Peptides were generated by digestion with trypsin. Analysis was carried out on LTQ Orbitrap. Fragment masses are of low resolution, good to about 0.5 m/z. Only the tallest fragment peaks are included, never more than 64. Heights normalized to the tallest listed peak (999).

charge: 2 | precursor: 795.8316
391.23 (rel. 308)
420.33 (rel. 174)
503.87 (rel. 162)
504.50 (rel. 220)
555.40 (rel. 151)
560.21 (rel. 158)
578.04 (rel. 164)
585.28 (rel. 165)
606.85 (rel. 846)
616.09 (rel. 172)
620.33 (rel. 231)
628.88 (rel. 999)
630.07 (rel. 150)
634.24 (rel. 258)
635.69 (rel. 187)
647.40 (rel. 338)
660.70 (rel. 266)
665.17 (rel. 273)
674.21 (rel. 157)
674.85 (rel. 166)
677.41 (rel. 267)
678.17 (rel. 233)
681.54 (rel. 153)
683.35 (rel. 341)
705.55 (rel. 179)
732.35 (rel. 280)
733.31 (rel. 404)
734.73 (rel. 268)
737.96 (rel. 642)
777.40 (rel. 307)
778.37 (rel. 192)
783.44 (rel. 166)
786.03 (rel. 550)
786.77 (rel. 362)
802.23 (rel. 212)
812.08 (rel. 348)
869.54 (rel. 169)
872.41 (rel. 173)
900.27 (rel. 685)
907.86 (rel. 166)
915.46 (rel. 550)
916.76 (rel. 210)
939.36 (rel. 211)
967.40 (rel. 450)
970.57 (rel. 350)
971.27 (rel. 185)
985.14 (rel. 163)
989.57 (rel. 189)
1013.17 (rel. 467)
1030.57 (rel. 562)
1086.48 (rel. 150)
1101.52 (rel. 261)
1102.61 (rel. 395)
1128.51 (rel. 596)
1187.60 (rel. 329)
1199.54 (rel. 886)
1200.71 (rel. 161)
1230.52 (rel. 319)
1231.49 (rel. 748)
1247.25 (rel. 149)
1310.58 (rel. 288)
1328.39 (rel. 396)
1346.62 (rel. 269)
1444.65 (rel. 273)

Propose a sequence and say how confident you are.
YVEADLS(ph)GGDLEDK - 0.99

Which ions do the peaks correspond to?
y(3): 391.23
y(4): 504.50
y(7): 733.31
y(8): 900.27
y(9): 1013.17
y(10): 1128.51
y(11): 1199.54
y(12): 1328.39
b(5): 578.04
b(13): 1444.65
y(8)-H3PO4: 802.23
y(10)-H3PO4: 1030.57
y(11)-H3PO4: 1101.52
y(12)-H3PO4: 1230.52
y(12)-H2O: 1310.58
b(5)-H2O: 560.21
b(10)-H3PO4: 989.57
b(11)-H3PO4: 1102.61
b(12)-H3PO4: 1231.49
b(13)-H3PO4: 1346.62
y(9)-H3PO4 or b(8): 915.46
precursor-H2O²⁺: 786.77
y(11)+i: 1200.71

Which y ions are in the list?
y3, y4, y7, y8, y9, y10, y11 and y12.

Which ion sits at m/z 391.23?
You are looking at y(3) at m/z 391.23, which corresponds to the last 3 residues (EDK), charge 1+.